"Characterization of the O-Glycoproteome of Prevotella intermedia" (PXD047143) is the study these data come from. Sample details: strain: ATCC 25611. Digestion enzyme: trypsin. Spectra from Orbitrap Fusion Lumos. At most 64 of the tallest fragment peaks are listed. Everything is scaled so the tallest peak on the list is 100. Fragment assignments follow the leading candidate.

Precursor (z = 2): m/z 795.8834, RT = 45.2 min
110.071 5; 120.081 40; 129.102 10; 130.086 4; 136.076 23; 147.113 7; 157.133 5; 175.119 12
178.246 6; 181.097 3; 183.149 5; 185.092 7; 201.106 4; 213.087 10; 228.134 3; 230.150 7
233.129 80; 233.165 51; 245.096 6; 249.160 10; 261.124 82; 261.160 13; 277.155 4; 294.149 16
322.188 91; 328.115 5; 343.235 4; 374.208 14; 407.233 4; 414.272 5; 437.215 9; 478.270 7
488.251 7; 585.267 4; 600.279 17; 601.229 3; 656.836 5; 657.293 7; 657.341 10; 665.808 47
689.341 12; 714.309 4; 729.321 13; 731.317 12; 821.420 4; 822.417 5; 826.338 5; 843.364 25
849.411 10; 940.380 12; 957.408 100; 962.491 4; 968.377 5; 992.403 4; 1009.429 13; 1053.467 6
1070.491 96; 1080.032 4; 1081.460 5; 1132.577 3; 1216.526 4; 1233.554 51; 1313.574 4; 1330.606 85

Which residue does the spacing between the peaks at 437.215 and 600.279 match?
Measured gap 163.064 versus residue mass 163.063: a match to tyrosine (Y).

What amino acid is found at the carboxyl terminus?
The residue is arginine (R).

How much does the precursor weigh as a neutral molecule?
1589.752 Da [(m/z − 1.00728) × 2].

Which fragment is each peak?
y1 (175.12), y2 (322.19), y3 (437.22), y4 (600.28), y5 (729.32), y6 (843.36), y7 (957.41), y8 (1070.49), y9 (1233.55), y10 (1330.61), y10(2+) (665.81), b2 (261.16), y6-17 (826.34), y7-17 (940.38), y8-17 (1053.47), y9-17 (1216.53), y10-17 (1313.57), y10-17(2+) (657.29), a2 (233.17), int(IN) (228.13), int(PY-28) (233.13), int(YI-28) (249.16), int(PY) (261.12), int(YI) (277.16), int(LPY) (374.21), int(PYIN) (488.25), immonium F (120.08), immonium Y (136.08)

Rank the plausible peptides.
FLPYINNEYDFR (99%)

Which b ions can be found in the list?
b2.

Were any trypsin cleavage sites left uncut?
There are none.

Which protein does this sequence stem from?
Tricorn protease homolog (CUB97_03705, A0A2M8M8C2), residues 731 to 742; it is shared, with other genes numbering 13.